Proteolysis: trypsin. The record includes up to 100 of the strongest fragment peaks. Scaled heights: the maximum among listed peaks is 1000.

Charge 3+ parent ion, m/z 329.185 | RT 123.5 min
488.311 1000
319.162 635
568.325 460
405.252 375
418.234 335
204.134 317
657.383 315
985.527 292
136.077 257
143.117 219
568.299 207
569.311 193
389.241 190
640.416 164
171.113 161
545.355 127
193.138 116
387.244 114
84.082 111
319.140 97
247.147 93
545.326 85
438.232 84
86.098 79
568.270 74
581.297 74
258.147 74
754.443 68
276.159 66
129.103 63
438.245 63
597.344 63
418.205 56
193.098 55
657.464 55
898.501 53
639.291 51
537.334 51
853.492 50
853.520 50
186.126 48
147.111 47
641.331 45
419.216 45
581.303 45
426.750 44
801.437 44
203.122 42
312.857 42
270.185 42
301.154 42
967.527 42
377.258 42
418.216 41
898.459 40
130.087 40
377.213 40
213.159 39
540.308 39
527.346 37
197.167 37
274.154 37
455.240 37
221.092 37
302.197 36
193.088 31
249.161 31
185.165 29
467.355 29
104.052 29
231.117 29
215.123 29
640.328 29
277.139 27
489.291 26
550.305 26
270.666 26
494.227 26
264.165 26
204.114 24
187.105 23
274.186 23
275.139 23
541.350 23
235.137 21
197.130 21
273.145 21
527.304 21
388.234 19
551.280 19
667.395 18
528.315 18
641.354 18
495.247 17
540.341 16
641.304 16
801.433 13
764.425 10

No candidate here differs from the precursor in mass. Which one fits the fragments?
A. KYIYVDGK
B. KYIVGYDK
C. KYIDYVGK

Option A: KYIYVDGK.

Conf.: firm, 99%
Peaks accounted for:
147.11,y1
204.13,y2
319.16,y3
418.23,y4
581.30,y5
405.25,b3
203.12,b3(2+)
568.33,b4
667.40,b5
129.10,y1-18
130.09,y1-17
186.13,y2-18
187.11,y2-17
301.15,y3-18
274.15,b2-18
275.14,b2-17
387.24,b3-18
388.23,b3-17
550.31,b4-18
551.28,b4-17
276.16,b4-17(2+)
764.43,b6-18
264.17,a2
377.26,a3
84.08,immonium K-17
86.10,immonium L/I
136.08,immonium Y